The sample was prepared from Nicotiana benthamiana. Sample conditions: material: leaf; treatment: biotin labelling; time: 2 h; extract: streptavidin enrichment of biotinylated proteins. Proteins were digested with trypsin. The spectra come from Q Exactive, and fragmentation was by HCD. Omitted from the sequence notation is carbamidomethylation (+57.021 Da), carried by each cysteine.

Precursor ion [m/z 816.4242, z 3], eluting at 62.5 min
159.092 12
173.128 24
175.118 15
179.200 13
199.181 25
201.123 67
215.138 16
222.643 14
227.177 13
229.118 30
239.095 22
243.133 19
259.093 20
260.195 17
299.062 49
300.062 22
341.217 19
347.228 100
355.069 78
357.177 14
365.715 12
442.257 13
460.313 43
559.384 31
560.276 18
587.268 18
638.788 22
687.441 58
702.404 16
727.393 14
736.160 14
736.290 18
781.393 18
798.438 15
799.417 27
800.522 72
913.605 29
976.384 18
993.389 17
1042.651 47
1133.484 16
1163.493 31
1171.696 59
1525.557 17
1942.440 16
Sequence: DLQSADM[Oxidation]SEVAIEELLQVLSLK, 0.99
Molecular formula: C105H179N25O39S
Precursor mass error: -0.2 ppm
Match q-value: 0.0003
Peaks accounted for: 199.181 internal-LL-CO, 201.123 a2+, 215.138 internal-IE-CO, 227.177 internal-LL, 229.118 b2+, 243.133 internal-IE, 259.093 internal-EE, 260.195 y2+, 341.217 internal-LQV, 347.228 y3+, 357.177 b3+, 460.313 y4+, 559.384 y5+, 687.441 y6+, 800.522 y7+, 913.605 y8+, 993.389 b9+, 1042.651 y9+, 1163.493 b11+, 1171.696 y10+